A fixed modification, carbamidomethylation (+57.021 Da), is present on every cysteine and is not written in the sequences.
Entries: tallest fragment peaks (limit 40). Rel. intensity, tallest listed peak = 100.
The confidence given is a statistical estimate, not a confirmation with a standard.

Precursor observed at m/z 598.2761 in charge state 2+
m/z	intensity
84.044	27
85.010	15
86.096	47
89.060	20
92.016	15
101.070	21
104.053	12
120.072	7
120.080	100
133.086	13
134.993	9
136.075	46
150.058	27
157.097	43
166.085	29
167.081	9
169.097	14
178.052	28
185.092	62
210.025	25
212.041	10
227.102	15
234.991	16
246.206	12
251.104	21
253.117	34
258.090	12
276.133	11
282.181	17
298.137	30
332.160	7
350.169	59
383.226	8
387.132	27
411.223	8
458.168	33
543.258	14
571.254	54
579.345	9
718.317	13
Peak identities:
  166.085 y1 +F
  253.117 y2 +S
  350.169 y3 +P
  258.090 b2 +CP
  387.132 b3 +E
  458.168 b4 +A
  571.254 b5 +I
  718.317 b6 +F
  332.160 y3-H2O
  543.258 a5
  157.097 internal PS-CO
  167.081 internal PS-H2O
  185.092 internal PS
  227.102 internal PE
  276.133 internal FQ
  298.137 internal PEA
  411.223 internal PEAI
  84.044 imm(E-H2O)
  86.096 imm(L/I)
  101.070 imm(Q)
  120.080 imm(F)
Call: CPEAIFQPSF
Estimated confidence: 50%
Runners-up: CPEALFQPSF [50%]
I/L variants: identical fragment masses.
Observed mass: 1194.538 Da

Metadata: Organism of origin: Mus musculus. Protein digestion was performed with trypsin. Source instrument: Q Exactive HF. The peak lists were processed by MaxQuant, which moves fragments of known charge to their 1+ m/z.